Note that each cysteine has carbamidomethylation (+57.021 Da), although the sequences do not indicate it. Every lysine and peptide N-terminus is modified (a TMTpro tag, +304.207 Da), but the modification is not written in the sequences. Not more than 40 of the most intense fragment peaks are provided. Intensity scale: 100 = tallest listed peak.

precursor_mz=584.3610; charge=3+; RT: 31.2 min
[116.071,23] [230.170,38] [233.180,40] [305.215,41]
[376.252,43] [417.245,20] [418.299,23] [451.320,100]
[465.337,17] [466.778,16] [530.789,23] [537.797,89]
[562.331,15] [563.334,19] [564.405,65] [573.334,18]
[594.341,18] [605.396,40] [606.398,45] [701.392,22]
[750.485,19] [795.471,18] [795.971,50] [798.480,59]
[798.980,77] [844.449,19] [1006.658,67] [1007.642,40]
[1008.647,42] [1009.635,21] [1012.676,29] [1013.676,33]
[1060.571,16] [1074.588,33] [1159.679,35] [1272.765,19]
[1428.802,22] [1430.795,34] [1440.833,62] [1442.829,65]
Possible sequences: {"REQE[Methyl]VNILK": "40%"}
Observed mass: 1750.061 Da
Peaks accounted for:
305.215  whole tag
451.320  y1
537.797  b6(2+)
564.405  y2
573.334  b2-NH3
594.341  b7(2+)
701.392  b3-NH3
844.449  b4-NH3
1074.588  b6

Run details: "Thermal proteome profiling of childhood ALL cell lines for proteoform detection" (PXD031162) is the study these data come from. The sample derives from Homo sapiens. The protein sample was treated with trypsin for digestion. Acquisition: HCD on Q Exactive HF.